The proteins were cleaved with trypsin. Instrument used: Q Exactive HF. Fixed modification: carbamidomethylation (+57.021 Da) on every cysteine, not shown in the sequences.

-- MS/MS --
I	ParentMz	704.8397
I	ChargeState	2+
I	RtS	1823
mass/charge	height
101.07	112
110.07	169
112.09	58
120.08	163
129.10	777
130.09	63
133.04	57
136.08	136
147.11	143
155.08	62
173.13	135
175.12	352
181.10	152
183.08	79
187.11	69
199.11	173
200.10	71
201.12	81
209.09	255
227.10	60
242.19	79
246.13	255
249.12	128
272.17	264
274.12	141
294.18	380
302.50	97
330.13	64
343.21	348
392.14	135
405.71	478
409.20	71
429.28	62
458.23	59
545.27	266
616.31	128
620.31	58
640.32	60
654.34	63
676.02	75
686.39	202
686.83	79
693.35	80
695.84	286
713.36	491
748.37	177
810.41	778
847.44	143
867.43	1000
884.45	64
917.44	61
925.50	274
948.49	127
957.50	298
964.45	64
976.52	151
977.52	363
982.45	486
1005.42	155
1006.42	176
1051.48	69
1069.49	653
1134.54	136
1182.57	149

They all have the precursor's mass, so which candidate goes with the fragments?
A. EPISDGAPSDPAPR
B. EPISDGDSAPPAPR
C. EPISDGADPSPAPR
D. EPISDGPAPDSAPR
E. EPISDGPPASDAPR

The peptide is EPISDGPPASDAPR (E).

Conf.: 99%
Peaks accounted for: 175.12 [y1], 272.17 [y2], 343.21 [y3], 458.23 [y4], 545.27 [y5], 616.31 [y6], 713.36 [y7], 810.41 [y8], 405.71 [y8²⁺], 867.43 [y9], 982.45 [y10], 1069.49 [y11], 1182.57 [y12], 640.32 [y13²⁺], 227.10 [b2], 964.45 [y10-H2O], 1051.48 [y11-H2O], 209.09 [b2-H2O], 409.20 [b4-H2O], 199.11 [a2], 695.84 [prec-H2O²⁺], 155.08 [internal GP], 173.13 [internal IS-CO], 201.12 [internal IS], 112.09 [imm. R-NH3]